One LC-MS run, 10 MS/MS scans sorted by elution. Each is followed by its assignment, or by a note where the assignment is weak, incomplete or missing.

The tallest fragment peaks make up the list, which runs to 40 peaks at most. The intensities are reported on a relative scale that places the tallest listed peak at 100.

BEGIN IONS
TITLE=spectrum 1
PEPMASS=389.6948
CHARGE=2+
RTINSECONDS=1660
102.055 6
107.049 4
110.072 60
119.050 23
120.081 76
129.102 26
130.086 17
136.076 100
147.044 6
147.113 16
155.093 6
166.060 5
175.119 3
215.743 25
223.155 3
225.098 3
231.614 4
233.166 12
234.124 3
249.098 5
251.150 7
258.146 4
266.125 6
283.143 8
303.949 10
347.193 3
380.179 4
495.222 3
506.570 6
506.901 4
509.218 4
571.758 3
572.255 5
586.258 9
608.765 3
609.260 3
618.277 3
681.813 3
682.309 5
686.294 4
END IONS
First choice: no reliable match
Observed mass: 777.375 Da

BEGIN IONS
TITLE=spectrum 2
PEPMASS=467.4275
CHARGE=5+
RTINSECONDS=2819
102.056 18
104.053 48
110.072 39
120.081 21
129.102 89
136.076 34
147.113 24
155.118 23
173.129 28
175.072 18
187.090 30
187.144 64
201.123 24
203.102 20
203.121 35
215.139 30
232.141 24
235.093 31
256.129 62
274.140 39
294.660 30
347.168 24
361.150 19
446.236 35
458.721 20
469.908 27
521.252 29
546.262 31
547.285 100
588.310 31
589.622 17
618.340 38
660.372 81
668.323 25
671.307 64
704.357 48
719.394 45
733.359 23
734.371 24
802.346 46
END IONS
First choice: unassigned
Observed mass: 2332.101 Da

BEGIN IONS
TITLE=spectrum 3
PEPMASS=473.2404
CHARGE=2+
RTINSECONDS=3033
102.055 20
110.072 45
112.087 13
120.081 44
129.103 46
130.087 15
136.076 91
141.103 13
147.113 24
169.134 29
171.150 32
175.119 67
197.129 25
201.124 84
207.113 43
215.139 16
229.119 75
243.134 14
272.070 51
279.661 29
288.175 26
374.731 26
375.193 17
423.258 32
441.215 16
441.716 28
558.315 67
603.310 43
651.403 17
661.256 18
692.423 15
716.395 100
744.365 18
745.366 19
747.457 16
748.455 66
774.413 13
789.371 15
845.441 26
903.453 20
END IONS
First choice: not identified
Observed mass: 944.466 Da

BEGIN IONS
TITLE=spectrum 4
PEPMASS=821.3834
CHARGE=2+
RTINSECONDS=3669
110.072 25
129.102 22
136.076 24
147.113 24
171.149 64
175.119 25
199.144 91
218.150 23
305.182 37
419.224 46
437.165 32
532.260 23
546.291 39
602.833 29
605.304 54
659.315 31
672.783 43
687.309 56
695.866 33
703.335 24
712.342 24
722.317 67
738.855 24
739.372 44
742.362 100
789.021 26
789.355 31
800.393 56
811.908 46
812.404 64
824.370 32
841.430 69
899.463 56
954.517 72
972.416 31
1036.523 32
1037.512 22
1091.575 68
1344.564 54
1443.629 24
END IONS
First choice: unidentified
Observed mass: 1640.752 Da
Seems to contain ions of: YSGELHLVHWNSAK [z=2] - y1 147.113, y2 218.150, y3 305.182, y4 419.224, b4 437.165, y5 605.304, b6 687.309, y6 742.362, b7 800.393, y7 841.430, b8 899.463, y8 954.517, b9 1036.523, y9 1091.575

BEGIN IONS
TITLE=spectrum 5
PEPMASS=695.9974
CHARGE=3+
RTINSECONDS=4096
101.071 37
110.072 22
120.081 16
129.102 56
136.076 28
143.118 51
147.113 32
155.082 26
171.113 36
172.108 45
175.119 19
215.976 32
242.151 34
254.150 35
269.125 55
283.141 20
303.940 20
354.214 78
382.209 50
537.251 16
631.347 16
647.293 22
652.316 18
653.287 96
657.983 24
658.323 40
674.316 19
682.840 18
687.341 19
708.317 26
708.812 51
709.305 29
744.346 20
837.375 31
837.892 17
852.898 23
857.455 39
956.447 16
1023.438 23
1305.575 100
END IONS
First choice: no peptide assigned
Observed mass: 2084.970 Da

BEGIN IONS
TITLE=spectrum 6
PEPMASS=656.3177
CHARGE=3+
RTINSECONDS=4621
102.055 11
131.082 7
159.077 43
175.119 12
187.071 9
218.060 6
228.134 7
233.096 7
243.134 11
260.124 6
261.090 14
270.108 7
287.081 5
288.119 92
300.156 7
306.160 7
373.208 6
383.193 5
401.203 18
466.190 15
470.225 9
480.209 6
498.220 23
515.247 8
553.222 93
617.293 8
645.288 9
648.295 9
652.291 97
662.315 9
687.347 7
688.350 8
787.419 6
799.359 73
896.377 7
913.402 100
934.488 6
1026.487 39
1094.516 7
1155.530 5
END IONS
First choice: not identified
Observed mass: 1965.931 Da
Seems to contain ions of: TGELNFVSC[+57.0215]MR [z=2] - b2 159.077, y1 175.119, b3 288.119, y2 306.160, b4 401.203, y3 466.190, b5 515.247, y4 553.222, y5 652.291, b6 662.315, y6 799.359, y7 913.402, y8 1026.487, y9 1155.530

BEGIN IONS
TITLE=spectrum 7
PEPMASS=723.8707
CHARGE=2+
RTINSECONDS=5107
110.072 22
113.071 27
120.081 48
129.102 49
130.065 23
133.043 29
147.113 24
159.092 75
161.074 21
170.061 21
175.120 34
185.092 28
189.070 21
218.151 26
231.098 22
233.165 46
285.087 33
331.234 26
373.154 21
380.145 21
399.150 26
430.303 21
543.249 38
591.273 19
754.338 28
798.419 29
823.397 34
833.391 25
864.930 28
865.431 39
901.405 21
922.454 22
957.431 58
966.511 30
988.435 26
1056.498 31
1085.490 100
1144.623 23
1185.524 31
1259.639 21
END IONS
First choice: WDDSGNDIIVLAK with an M+1 precursor - 0.90
Observed mass: 1445.727 Da (M+1 peak)
Identified fragments:
129.102  y1-H2O
147.113  y1
159.092  Imm-W
218.151  y2
331.234  y3
430.303  y4
1144.623  y11
1259.639  y12

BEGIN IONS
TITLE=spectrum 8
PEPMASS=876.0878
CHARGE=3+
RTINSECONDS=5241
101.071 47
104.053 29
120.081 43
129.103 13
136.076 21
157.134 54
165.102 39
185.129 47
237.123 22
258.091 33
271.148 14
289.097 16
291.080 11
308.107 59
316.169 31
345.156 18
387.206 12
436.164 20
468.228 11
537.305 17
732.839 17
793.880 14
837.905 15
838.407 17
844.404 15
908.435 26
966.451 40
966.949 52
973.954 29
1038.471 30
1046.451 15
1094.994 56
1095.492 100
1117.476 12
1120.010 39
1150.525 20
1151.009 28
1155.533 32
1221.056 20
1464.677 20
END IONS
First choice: unidentified
Observed mass: 2625.242 Da

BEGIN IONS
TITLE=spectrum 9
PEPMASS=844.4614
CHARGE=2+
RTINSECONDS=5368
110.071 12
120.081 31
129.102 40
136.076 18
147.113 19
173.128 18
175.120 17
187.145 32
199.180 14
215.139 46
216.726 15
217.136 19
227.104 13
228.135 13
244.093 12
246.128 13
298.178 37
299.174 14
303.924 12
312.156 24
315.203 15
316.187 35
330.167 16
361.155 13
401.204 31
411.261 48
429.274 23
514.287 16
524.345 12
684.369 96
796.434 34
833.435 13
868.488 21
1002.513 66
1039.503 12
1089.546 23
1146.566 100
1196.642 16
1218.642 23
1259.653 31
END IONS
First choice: TLTLLGSPADISAATEK - 0.90
Observed mass: 1686.908 Da
Identified fragments:
129.102  y1-H2O
147.113  y1
187.145  a2
215.139  b2
298.178  b3-H2O
316.187  b3
411.261  b4-H2O
429.274  b4
524.345  b5-H2O
1002.513  y10
1089.546  y11
1146.566  y12
1259.653  y13
Likely also present: DTIALLC[+57.0215]KPEPELNAAIPSANPAK [z=3] - y3 315.203, b3 330.167, b4 401.204, b5 514.287, y7 684.369, y9 868.488

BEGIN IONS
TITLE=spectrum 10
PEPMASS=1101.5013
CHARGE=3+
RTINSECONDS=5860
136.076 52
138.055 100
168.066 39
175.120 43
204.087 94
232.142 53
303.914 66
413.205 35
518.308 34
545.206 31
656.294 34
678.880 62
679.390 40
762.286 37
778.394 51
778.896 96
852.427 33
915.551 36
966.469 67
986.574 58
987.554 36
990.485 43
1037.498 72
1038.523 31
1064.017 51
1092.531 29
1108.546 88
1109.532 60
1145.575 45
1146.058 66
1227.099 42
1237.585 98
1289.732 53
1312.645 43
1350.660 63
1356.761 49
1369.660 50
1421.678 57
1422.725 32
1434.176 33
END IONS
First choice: unknown
Observed mass: 3301.482 Da

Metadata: Organism: Mus musculus. Conditions of this sample: genotype: wild type; health: healthy. The digesting enzyme was trypsin. Acquisition details: instrument Q Exactive HF-X, fragmentation HCD.